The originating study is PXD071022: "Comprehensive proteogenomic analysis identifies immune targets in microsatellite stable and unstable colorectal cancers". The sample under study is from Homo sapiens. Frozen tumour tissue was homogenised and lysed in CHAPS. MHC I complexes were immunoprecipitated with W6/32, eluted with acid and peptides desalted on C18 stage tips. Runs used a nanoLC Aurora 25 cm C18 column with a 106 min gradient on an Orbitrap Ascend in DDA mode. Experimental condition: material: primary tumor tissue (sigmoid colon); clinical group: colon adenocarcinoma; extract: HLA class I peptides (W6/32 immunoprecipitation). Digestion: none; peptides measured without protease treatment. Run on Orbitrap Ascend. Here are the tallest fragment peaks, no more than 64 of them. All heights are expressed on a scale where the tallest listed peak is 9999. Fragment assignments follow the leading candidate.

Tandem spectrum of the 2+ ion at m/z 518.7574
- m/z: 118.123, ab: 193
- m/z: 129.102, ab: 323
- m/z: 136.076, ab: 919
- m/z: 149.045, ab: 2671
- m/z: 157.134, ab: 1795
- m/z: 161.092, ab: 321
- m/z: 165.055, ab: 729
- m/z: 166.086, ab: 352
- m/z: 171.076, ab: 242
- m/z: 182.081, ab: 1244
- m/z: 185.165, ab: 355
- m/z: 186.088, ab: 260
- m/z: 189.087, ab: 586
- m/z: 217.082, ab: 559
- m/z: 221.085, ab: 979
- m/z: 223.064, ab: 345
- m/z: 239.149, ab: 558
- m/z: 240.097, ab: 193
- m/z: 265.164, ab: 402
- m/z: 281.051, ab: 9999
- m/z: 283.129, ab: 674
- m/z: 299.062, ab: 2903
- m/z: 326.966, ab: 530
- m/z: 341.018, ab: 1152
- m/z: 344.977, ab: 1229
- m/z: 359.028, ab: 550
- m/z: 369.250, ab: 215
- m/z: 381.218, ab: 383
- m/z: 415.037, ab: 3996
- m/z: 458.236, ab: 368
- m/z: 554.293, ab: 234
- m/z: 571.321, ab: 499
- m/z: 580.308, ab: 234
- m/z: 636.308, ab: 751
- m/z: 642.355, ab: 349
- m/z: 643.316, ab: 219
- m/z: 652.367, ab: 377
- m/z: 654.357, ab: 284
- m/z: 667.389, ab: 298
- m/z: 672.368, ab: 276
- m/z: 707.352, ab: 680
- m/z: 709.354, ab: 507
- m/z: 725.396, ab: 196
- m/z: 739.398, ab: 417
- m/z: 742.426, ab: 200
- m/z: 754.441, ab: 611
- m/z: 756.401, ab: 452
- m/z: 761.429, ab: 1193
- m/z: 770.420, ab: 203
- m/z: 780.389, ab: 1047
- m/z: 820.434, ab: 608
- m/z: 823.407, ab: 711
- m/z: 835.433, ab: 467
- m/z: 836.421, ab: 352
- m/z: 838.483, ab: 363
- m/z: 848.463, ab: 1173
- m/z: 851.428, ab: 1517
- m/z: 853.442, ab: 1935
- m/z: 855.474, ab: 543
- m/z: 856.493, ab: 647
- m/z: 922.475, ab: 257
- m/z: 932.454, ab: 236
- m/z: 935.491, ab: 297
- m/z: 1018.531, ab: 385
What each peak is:
851.428,y7
182.081,y1
780.389,y6
136.076,imm Y
709.354,y5
186.088,b2
580.308,y4
240.097,b3-NH3
What it could be:
* NAAAEEIRY, good, 90%
Mods: none; Mass error: +1.7 ppm; Explained intensity: 11%; Cleavages seen: 5 of 8; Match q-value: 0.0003; Protein match: tRNA pseudouridine(38/39) synthase (PUS3, Q9BZE2); Protein positions: 152-160; Protein's organism: Homo sapiens; Observed mass: 1035.500 Da; Order taken from the database: N1-A2, E6-R8
Probably co-isolated: AINSKQLTY, charge 2, m/z 519.29; its peaks: y2 283.129, b6 642.355, y5 652.367, y6 739.398, y7 853.442, b8 856.493